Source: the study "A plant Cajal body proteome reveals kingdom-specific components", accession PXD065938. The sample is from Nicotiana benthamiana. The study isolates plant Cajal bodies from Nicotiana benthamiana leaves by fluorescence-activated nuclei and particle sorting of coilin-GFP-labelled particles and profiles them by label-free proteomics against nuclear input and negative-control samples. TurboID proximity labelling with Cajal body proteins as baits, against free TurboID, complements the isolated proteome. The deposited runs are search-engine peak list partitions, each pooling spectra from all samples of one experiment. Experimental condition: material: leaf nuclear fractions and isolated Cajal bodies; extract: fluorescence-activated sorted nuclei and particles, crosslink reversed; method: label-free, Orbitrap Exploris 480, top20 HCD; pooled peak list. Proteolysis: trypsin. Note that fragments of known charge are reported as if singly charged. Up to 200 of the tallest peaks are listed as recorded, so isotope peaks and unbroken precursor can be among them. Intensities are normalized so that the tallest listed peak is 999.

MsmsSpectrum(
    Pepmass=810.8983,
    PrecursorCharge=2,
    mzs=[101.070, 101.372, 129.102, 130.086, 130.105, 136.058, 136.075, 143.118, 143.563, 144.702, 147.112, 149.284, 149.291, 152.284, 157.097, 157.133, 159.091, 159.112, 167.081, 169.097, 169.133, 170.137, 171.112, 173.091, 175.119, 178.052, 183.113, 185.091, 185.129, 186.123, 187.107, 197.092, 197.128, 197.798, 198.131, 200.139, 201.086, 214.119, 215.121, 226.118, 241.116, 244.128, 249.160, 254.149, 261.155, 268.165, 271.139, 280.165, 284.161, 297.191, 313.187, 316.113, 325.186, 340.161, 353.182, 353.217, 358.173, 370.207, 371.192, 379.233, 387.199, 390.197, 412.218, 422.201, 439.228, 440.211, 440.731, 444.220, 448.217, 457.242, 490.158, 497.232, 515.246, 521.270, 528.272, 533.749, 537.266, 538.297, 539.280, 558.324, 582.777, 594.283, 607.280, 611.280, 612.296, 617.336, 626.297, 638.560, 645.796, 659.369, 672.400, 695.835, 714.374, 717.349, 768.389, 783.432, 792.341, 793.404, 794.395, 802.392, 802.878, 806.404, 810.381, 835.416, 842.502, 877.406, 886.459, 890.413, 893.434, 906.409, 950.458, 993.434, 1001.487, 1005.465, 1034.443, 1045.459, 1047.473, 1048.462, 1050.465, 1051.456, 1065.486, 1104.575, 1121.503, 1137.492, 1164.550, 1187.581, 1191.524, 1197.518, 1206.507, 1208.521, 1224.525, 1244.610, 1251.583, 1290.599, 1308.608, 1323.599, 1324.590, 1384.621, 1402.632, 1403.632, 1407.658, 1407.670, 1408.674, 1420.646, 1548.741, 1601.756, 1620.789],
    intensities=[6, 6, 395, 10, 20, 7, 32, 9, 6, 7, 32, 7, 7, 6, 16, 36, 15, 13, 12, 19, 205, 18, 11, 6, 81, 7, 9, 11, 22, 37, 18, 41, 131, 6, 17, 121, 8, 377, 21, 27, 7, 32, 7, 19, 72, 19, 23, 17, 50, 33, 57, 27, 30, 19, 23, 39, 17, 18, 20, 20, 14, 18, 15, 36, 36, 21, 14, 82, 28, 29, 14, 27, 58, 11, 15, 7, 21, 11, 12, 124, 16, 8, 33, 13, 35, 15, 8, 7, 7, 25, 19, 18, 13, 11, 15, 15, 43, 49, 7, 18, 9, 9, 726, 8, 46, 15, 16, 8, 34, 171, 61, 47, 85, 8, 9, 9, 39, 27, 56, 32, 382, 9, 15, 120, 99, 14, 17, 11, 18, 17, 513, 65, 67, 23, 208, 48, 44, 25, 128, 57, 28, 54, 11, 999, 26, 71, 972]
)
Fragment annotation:
147.112	y1 +K
261.155	y2 +N
558.324	y5 +PSI
659.369	y6 +T
806.404	y7 +M[+15.9949]
893.434	y8 +S
950.458	y9 +G
1065.486	y10 +N[+0.9840]
1164.550	y11 +V
582.777	y11²⁺
1251.583	y12 +S
626.297	y12²⁺
1308.608	y13 +G
1407.670	y14 +V
214.119	b2 +VN
313.187	b3 +V
370.207	b4 +G
457.242	b5 +S
129.102	y1-H2O
130.086	y1-NH3
244.128	y2-NH3
886.459	y9-CH4SO
1001.487	y10-CH4SO
1047.473	y10-H2O
1048.462	y10-NH3
1187.581	y12-CH4SO
1244.610	y13-CH4SO
1290.599	y13-H2O
645.796	y13-H2O²⁺
695.835	y14-NH3²⁺
197.092	b2-NH3
353.182	b4-NH3
439.228	b5-H2O
440.211	b5-NH3
538.297	b6-H2O
539.280	b6-NH3
1045.459	b11-H2O
186.123	a2
802.392	precursor-NH3²⁺
1620.789	precursor
271.139	NVG internal
358.173	NVGS internal
412.218	PSIN internal
130.105	y1-H2O isotope
215.121	b2 isotope
1408.674	y14 isotope
Peptide matches:
* VNVGSVN[+0.9840]GSM[+15.9949]TPSINK (confidence 0.99)
Chemical formula: C66H113N19O26S | Calculated monoisotopic mass: 1619.7825 Da | Matched intensity: 42% | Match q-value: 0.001 | Observed mass: 1619.782 Da